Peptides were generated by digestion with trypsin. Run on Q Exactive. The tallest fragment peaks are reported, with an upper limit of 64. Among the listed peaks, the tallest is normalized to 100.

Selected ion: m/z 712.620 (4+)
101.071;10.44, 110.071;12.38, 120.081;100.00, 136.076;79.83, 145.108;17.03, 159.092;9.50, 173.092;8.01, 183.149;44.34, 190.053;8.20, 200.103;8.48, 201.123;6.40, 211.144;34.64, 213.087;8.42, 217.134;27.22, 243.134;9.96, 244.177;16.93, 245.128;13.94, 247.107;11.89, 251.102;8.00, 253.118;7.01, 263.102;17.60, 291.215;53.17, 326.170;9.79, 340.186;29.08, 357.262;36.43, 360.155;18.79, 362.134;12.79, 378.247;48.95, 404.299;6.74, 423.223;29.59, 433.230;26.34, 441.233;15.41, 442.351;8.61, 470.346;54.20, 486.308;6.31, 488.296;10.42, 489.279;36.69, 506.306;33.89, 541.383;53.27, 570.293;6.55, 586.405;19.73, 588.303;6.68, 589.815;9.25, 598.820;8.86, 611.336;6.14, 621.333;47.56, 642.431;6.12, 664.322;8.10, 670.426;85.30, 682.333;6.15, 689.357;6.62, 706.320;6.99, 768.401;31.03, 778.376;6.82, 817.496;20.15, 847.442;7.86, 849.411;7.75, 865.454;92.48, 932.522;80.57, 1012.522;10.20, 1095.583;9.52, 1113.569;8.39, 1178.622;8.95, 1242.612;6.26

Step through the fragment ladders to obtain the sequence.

The precursor at m/z 712.620 with charge 4+ has a neutral mass of 2846.451 Da.

y series | from C-terminus | start H2O + H+ (19.018):
y1 291.215: +272.197 = K(+144.10)
y2 378.247: +87.032 = S
y3 506.306: +128.059 = Q
y4 621.333: +115.027 = D
y5 768.401: +147.068 = F
y6 865.454: +97.053 = P
y7 1012.522: +147.068 = F
y8 1113.569: +101.047 = T
y9 1242.612: +129.043 = E
Gap from the last y ion to MH+: 1604.85 = a stretch that the mass alone does not identify

b ions, from the N-terminus, starting at a proton (1.007):
b1 244.177: +243.170 = V with the terminal +144.10
b2 357.262: +113.085 = L/I
b3 470.346: +113.084 = L/I
b4 541.383: +71.037 = A
b5 670.426: +129.043 = E
b6 817.496: +147.070 = F
b7 932.522: +115.026 = D
b8 1095.583: +163.061 = Y

Joining the ladders at b 1095.583 and y 1242.612: 510.27 = a stretch that the mass alone does not identify

So far the sequence reads (itraq4)-VLLAEFDY<510.27>ETFPFDQSK(itraq4), with masses in place of the unread parts. I and L are not distinguished.

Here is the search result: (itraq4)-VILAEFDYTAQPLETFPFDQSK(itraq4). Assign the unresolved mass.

The gap of 510.27 is TAQPL, calculated 510.280.
Calculated mass 2846.462 Da; observed 2846.451 Da.

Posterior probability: 99%
Assigned peaks: 101.071 [imm. Q], 120.081 [imm. F], 136.076 [imm. Y], 145.108 [whole tag], 173.092 [int TA], 183.149 [int PL-CO], 200.103 [int AQ], 211.144 [int PL], 217.134 [int FP-CO], 243.134 [int LE], 244.177 [b1], 245.128 [int FP], 263.102 [int FD], 291.215 [y1], 340.186 [int PLE], 357.262 [b2], 360.155 [int PFD], 378.247 [y2], 433.230 [y6 2+], 441.233 [int PLET], 442.351 [a3], 470.346 [b3], 488.296 [y3-H2O], 489.279 [y3-NH3], 506.306 [y3], 541.383 [b4], 588.303 [int PLETF], 621.333 [y4], 642.431 [a5], 670.426 [b5], 768.401 [y5], 817.496 [b6], 847.442 [y6-H2O], 865.454 [y6], 932.522 [b7], 1012.522 [y7], 1095.583 [b8], 1113.569 [y8], 1178.622 [b9-H2O], 1242.612 [y9]